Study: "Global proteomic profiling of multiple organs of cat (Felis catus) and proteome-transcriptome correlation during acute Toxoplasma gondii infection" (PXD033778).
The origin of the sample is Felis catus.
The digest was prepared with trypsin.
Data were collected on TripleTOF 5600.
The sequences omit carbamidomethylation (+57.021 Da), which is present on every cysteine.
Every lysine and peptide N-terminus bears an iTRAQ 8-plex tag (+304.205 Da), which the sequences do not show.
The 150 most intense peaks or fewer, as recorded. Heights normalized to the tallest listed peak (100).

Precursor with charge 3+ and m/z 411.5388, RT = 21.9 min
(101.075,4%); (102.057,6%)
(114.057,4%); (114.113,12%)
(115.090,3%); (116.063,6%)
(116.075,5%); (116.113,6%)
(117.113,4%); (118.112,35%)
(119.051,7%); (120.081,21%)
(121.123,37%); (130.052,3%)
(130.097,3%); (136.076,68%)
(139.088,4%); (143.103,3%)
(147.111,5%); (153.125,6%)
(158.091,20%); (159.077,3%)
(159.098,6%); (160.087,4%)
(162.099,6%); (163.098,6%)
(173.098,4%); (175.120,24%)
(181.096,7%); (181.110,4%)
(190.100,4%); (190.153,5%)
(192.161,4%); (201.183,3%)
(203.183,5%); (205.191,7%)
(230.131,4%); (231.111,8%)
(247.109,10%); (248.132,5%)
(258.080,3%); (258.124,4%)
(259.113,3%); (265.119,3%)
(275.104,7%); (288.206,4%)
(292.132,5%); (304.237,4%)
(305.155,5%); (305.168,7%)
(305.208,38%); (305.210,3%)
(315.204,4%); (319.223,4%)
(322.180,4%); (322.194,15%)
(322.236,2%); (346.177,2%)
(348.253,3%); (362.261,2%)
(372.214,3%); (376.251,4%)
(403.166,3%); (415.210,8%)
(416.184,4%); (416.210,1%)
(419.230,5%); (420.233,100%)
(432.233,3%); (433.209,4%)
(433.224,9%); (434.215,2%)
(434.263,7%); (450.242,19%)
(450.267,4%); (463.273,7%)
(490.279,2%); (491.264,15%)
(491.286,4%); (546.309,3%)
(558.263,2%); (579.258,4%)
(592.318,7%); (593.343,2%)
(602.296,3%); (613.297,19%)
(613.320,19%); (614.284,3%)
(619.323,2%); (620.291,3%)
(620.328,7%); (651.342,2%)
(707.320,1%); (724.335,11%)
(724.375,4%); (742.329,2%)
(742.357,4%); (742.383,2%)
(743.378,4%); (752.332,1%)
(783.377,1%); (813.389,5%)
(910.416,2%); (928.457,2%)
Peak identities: y1 +R (175.120); y2 +F (322.194); y3 +Q (450.242); y4 +Y (613.320); y5 +E (742.357); y6 +A (813.389); b1 +D (420.233); b2 +A (491.286); b3 +E (620.328); b4 +Y (783.377); y1-NH3 (158.091); y2-NH3 (305.155); y3-NH3 (433.224); y5-H2O (724.335); a2 (463.273); a3 (592.318); internal YQ (292.132); E immonium (102.057); Y immonium (136.076); reporter (114.113); reporter (116.113); reporter (117.113); reporter (118.112); reporter (121.123)
Proposed peptides:
- DAEYQFR	near certain
Monoisotopic mass: 1231.6140 Da
Intensity explained: 52%
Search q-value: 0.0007
Protein: Titin (TTN, A0ABI8A553)
Protein's organism: Felis catus
Measured neutral mass: 1231.595 Da
Order taken from the database: none